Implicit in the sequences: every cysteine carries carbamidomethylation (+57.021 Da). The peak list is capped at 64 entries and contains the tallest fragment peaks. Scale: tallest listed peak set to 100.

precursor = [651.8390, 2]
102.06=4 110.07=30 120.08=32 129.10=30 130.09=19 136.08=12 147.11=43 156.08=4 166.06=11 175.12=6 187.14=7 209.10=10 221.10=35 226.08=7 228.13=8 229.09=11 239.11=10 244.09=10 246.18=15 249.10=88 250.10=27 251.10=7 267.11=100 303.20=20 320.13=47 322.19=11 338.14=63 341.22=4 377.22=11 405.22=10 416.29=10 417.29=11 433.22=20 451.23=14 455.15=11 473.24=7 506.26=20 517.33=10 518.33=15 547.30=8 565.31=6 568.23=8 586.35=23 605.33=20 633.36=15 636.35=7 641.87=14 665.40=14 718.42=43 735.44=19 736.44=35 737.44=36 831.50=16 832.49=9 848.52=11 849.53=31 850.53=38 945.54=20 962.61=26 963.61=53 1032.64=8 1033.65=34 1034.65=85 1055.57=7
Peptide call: GGNENILVEMVK
P(correct): 99%
Formula: C55H95N15O19S
Monoisotopic mass: 1301.6649 Da
Mass error: -1.1 ppm
Bonds covered: 9 of 11
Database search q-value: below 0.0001
Source protein: Trifunctional enzyme subunit alpha, mitochondrial (A0A7M7GF85)
Species: Nasonia vitripennis
Labelled peaks:
* 102.06 = immonium E
* 129.10 = y1-H2O
* 130.09 = y1-NH3
* 147.11 = y1
* 229.09 = b3
* 246.18 = y2
* 377.22 = y3
* 455.15 = b5-NH3
* 506.26 = y4
* 568.23 = b6-NH3
* 605.33 = y5
* 718.42 = y6
* 831.50 = y7
* 945.54 = y8

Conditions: The analysed material came from Nasonia vitripennis. The digesting enzyme was trypsin. The data come from Q Exactive HF.